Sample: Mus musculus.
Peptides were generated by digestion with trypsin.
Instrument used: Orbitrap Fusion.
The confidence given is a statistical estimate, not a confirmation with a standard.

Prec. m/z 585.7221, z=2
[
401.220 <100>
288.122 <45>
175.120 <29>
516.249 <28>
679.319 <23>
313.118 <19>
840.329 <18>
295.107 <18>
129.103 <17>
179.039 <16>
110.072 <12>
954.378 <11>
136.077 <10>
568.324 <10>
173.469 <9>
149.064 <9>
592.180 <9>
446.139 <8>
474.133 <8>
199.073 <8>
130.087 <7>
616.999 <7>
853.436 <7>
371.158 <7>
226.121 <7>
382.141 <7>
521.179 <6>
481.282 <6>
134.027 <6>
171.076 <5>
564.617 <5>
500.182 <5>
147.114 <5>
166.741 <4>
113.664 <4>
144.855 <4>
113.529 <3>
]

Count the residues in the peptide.
Its length is 9 residues.

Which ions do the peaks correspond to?
- imm. Y, 136.077
- y1, 175.120
- b2-H2O, 199.073
- b3-H2O, 313.118
- y3, 401.220
- b4-H2O, 474.133
- y4, 516.249
- y5, 679.319
- y6, 840.329
- y7, 954.378

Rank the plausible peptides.
1. ESNC[Carboxymethyl]YDPER, 0.99